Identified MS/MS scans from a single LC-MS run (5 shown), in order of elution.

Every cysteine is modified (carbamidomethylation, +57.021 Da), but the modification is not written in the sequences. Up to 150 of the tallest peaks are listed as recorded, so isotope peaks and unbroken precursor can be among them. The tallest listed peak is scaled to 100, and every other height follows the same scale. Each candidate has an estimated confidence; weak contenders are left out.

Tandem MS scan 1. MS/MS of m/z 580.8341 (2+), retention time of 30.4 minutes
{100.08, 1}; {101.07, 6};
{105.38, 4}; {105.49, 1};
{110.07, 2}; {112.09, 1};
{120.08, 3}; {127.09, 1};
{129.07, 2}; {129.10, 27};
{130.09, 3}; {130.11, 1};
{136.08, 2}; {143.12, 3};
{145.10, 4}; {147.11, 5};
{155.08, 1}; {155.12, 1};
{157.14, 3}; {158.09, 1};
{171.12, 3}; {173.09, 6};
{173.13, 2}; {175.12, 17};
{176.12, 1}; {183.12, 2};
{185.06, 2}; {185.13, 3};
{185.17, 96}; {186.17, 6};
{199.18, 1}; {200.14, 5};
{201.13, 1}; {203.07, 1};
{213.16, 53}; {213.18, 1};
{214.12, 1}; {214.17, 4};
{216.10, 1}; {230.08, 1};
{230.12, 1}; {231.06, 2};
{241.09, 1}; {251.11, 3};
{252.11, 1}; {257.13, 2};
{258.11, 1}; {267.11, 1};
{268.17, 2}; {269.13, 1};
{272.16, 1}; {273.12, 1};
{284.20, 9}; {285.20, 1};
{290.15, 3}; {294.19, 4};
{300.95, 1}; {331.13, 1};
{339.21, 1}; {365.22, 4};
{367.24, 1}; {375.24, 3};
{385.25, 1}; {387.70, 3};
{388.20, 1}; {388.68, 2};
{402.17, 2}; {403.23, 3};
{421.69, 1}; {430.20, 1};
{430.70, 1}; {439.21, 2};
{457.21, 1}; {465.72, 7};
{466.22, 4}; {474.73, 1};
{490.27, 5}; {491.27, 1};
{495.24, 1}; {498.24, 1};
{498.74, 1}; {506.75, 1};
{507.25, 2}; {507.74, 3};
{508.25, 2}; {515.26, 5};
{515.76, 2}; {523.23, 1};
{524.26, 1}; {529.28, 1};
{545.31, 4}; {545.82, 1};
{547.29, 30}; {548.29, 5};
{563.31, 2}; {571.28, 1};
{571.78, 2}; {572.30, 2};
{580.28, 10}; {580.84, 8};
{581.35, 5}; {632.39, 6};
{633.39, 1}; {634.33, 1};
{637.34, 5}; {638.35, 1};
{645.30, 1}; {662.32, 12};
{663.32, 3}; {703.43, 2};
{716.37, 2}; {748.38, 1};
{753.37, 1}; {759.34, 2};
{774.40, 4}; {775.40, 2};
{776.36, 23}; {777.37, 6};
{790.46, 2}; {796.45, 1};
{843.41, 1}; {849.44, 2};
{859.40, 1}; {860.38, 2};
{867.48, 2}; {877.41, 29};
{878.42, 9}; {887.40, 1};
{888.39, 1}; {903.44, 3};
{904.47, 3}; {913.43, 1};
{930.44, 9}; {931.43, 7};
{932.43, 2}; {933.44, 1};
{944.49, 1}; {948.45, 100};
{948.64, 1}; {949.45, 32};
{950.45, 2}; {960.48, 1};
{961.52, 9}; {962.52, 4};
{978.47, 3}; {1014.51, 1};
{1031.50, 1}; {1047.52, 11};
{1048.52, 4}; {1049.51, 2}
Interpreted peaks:
120.08,F immonium
129.10,y1-18
130.09,y1-17
130.11,y1-18 iso1
147.11,y1
183.12,b2-17
200.14,b2
294.19,y2
365.22,y3
529.28,b6
545.31,y11^2+
545.82,y11^2+ iso1
632.39,y6
633.39,y6 iso1
703.43,y7
790.46,y8
796.45,b9
867.48,b10
944.49,y10-17
961.52,y10
962.52,y10 iso1
Likeliest peptide: AKGNSAPAVAFK
Reliability: fairly high, 90%
Other possibilities: -
Calculated mass: 1159.6350 Da
Likely co-fragmented peptide: IVATNDGSLDR, 2+, precursor 580.81. Ions: y1 175.12, b2 213.16, b3 284.20, y2 290.15, b4 385.25, y3 403.23, y4 490.27, y5 547.29, y6 662.32, y7 776.36, y8 877.41, y9 948.45, y10 1047.52

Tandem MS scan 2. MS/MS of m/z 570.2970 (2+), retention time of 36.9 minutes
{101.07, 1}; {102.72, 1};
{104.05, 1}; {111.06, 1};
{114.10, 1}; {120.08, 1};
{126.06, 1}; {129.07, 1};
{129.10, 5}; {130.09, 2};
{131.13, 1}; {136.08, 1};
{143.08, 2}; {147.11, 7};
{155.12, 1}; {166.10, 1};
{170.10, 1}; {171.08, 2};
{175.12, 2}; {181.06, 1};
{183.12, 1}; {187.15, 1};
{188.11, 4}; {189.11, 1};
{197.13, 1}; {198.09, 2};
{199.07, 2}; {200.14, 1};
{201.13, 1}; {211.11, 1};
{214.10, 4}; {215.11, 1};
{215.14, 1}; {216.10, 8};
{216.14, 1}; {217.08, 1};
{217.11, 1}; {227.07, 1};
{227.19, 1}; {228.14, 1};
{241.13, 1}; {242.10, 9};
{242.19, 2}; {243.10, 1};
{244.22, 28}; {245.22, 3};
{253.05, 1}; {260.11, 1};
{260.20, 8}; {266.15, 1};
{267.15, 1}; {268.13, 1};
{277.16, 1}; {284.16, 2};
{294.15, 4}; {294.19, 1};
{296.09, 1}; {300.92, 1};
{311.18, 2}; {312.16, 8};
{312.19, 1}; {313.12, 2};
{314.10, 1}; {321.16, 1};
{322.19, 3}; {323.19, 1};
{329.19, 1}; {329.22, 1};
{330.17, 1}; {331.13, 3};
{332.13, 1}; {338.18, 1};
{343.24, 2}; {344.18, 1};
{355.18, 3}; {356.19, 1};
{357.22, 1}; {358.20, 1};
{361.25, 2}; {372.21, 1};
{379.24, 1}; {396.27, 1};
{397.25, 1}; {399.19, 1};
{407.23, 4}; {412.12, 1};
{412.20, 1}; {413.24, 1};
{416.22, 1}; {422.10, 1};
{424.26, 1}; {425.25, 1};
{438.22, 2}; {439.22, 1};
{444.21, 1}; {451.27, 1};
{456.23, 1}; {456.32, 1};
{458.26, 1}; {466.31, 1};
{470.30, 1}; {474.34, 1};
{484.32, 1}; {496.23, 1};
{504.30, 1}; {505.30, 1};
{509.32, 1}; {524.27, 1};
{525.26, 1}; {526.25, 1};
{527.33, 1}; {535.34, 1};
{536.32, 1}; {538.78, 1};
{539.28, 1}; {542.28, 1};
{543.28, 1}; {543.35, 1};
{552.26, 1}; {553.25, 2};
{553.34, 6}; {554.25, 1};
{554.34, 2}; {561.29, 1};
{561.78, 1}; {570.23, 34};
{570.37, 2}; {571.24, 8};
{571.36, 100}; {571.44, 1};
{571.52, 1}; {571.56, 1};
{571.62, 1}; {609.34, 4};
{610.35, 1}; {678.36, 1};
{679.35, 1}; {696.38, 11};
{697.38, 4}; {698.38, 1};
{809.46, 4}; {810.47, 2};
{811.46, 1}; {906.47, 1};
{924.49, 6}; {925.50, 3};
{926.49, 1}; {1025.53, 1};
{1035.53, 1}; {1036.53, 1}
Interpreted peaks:
136.08,Y immonium
175.12,y1
188.11,a2
189.11,a2 iso1
198.09,b2-18
199.07,b2-17
216.10,b2
217.11,b2 iso1
312.16,int TDI-18
313.12,b3-18
314.10,b3-17
321.16,y2-17
330.17,int TDI
331.13,b3
332.13,b3 iso1
338.18,y2
416.22,a4
444.21,b4
451.27,y3
561.29,prec-18^2+
561.78,prec-17^2+
609.34,y5
610.35,y5 iso1
678.36,y6-18
679.35,y6-17
696.38,y6
697.38,y6 iso1
698.38,y6 iso2
809.46,y7
810.47,y7 iso1
811.46,y7 iso2
924.49,y8
925.50,y8 iso1
926.49,y8 iso2
Likeliest peptide: NTDISGTIYR
Reliability: high, 99%
Other possibilities: -
Calculated mass: 1138.5619 Da

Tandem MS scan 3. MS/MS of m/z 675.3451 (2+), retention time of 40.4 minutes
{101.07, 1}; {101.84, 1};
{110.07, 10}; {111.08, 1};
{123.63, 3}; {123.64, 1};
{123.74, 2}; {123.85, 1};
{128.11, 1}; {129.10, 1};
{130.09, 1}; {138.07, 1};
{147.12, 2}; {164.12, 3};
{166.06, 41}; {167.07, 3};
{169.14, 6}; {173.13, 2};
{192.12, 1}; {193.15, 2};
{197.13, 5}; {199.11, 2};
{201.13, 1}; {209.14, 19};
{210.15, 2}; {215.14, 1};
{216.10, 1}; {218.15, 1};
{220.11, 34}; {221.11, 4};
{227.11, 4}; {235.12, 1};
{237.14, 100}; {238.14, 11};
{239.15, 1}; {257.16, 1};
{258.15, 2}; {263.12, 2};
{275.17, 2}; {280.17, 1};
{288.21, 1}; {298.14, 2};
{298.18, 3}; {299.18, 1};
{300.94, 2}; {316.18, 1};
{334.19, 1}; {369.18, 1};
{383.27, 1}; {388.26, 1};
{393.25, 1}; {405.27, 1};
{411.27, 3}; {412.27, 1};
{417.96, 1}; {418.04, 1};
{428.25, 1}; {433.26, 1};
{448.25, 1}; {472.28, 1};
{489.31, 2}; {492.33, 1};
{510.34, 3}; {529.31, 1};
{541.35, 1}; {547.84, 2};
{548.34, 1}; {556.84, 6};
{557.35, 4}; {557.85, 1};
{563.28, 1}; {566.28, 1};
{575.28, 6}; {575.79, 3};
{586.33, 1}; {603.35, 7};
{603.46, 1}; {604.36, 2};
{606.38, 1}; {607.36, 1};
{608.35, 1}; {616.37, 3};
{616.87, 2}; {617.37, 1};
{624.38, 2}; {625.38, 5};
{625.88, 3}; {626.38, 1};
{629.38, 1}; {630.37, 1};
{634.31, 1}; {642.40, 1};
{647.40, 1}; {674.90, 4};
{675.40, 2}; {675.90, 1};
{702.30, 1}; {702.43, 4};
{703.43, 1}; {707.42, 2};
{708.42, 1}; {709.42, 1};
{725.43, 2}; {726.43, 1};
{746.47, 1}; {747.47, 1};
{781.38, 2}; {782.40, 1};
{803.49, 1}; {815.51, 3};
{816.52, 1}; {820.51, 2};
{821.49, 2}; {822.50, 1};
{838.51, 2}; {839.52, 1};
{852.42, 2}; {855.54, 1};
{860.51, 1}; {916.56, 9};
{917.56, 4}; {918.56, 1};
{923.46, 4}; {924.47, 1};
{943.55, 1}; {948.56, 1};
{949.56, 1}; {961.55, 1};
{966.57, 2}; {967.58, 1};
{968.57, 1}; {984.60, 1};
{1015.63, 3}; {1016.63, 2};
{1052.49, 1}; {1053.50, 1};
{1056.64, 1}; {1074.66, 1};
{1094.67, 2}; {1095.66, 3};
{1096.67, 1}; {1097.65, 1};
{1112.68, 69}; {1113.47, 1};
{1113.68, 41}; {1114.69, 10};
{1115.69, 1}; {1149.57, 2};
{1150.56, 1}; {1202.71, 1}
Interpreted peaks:
129.10,y1-18
130.09,y1-17
147.12,y1
173.13,a2
201.13,b2
218.15,y2
280.17,b3-18
298.18,b3
299.18,b3 iso1
448.25,y4
563.28,y5
566.28,y11-18^2+
575.28,y11^2+
575.79,y11^2+ iso1
634.31,y6
781.38,y7
852.42,y8
923.46,y9
1052.49,y10
1149.57,y11
Likeliest peptide: VTPEAAFADTEAK
Reliability: fairly high, 90%
Other possibilities: -
Calculated mass: 1348.6511 Da

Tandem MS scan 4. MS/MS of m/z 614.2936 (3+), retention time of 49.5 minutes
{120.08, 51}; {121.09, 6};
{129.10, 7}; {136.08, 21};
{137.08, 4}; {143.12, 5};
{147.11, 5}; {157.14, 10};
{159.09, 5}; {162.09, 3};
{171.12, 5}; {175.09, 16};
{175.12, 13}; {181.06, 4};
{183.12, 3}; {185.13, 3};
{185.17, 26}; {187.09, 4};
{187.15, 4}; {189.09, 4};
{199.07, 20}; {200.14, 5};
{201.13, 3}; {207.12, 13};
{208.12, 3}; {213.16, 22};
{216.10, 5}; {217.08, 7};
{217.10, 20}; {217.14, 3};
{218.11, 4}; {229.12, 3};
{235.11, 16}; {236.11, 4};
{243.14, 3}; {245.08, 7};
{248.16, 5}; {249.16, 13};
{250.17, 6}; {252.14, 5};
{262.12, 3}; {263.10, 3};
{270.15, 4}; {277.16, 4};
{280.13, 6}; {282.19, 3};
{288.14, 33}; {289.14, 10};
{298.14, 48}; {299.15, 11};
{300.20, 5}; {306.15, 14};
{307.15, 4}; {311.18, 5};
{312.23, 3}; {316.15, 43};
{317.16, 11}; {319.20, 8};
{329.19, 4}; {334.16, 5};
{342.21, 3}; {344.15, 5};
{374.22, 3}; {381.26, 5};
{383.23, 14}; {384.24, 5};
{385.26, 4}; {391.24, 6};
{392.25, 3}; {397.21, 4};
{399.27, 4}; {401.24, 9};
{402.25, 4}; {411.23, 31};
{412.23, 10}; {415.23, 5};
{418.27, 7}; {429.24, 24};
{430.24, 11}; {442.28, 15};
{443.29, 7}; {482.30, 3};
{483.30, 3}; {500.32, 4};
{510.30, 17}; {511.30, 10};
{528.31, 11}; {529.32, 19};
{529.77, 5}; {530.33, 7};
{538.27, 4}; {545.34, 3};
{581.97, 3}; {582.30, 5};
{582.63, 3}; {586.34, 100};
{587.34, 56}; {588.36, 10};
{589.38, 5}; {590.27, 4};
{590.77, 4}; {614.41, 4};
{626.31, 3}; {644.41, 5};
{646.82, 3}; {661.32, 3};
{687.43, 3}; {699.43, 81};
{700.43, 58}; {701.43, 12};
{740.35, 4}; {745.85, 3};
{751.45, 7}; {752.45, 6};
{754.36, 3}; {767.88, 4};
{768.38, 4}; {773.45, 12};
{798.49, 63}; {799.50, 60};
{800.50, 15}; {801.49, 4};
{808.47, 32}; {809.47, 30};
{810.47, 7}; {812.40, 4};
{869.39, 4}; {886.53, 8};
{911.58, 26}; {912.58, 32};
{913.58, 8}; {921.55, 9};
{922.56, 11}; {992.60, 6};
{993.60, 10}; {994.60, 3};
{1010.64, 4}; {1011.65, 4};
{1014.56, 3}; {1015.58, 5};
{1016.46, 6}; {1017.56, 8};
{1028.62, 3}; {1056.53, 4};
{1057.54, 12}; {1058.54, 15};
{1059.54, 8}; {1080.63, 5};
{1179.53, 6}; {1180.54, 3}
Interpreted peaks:
120.08,F immonium
121.09,F immonium iso1
136.08,Y immonium
137.08,Y immonium iso1
159.09,W immonium
175.12,y1
306.15,a2
334.16,b2
374.22,y3
590.27,y9^2+
590.77,y9^2+ iso1
626.31,y5
646.82,y10^2+
740.35,y6
745.85,y12-17^2+
754.36,y12^2+
869.39,y7
1016.46,y8
1179.53,y9
1180.54,y9 iso1
Likeliest peptide: FWNTLYFENHDQAR
Reliability: fairly high, 90%
Other possibilities: -
Calculated mass: 1839.8329 Da
Likely co-fragmented peptide: ESVLVLGSGPIR, 2+, precursor 613.87. Ions: b2 217.08, b3 316.15, b4 429.24, y4 442.28, b5 528.31, y6 586.34, y7 699.43, y8 798.49, y9 911.58, y10 1010.64

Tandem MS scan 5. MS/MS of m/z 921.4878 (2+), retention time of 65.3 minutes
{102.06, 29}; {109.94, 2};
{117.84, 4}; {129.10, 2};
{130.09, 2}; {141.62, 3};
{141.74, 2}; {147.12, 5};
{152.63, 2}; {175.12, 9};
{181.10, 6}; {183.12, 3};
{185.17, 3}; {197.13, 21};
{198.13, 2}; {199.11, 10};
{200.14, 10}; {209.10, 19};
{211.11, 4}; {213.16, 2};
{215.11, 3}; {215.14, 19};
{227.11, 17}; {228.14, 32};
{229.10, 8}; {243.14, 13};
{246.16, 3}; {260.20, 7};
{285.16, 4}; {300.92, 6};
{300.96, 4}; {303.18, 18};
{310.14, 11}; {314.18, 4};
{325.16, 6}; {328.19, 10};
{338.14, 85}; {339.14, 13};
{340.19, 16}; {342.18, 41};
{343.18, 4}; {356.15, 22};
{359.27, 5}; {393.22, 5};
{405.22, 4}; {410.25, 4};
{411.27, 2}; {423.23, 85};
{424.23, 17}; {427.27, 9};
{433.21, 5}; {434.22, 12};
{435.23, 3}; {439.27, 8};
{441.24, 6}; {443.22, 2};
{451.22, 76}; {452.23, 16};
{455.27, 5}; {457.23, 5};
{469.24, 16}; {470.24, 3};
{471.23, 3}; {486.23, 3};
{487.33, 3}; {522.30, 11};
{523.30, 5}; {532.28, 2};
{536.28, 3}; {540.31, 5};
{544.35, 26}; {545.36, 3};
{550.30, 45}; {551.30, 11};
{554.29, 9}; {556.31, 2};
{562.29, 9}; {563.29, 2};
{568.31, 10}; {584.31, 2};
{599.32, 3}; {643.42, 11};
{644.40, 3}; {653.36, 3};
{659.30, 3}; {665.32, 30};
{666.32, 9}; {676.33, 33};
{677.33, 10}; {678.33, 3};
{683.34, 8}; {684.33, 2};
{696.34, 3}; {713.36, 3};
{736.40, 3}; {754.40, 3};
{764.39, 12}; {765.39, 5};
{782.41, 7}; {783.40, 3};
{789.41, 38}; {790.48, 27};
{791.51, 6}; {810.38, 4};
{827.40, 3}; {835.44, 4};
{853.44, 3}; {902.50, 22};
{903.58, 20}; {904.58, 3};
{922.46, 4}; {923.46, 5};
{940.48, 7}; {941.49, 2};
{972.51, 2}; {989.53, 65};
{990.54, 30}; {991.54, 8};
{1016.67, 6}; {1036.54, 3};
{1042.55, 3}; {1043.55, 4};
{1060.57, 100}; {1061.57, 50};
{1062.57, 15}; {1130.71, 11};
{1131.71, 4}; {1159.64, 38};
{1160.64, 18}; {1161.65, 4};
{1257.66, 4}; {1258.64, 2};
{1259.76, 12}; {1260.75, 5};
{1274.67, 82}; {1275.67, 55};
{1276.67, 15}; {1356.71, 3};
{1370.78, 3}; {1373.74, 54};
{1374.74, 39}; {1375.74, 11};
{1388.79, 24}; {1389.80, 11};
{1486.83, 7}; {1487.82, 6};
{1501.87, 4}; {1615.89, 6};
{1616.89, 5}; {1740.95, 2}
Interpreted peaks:
102.06,a1
175.12,y1
185.17,int IV-28
199.11,a2
209.10,b2-18
213.16,int IV
215.11,int VD
215.14,int EI-28
227.11,b2
243.14,int EI
246.16,y2
303.18,y3
328.19,int IVD
338.14,b3-18
339.14,b3-18 iso1
340.19,int PEI
356.15,b3
434.22,y4
435.23,y4 iso1
451.22,b4-18
452.23,b4-18 iso1
457.23,int EIVD
469.24,b4
470.24,b4 iso1
550.30,b5-18
551.30,b5-18 iso1
554.29,int PEIVD
562.29,y5
563.29,y5 iso1
568.31,b5
653.36,int PEIVDV
659.30,y6-17
665.32,b6-18
666.32,b6-18 iso1
676.33,y6
677.33,y6 iso1
683.34,b6
684.33,b6 iso1
764.39,b7-18
765.39,b7-18 iso1
782.41,b7
783.40,b7 iso1
789.41,y7
853.44,b8
902.50,y8
940.48,b9
941.49,b9 iso1
972.51,y9-17
989.53,y9
990.54,y9 iso1
991.54,y9 iso2
1043.55,y10-17
1060.57,y10
1061.57,y10 iso1
1062.57,y10 iso2
1159.64,y11
1160.64,y11 iso1
1161.65,y11 iso2
1274.67,y12
1275.67,y12 iso1
1276.67,y12 iso2
1356.71,y13-17
1373.74,y13
1374.74,y13 iso1
1375.74,y13 iso2
1486.83,y14
1487.82,y14 iso1
Likeliest peptide: EPEIVDVASLLNQMGAR
Reliability: high, 99%
Other possibilities: -
Calculated mass: 1840.9353 Da
Likely co-fragmented peptide: INNIEENLIFVGQVLK, 2+, precursor 922.03. Ions: y1 147.12, b2 228.14, y2 260.20, b3 342.18, y3 359.27, y4 487.33, y5 544.35, b5 584.31, y6 643.42, b6 713.36, b7 827.40, y8 903.58, y9 1016.67, y10 1130.71, y11 1259.76, y12 1388.79, y13 1501.87

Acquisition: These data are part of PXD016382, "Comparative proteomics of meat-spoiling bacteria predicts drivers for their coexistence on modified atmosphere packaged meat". Sample conditions: material: bacterial cells; medium: meat simulation medium; time: exponential growth phase. Proteins were proteolysed with trypsin. Instrument: Q Exactive HF-X; fragmentation: HCD.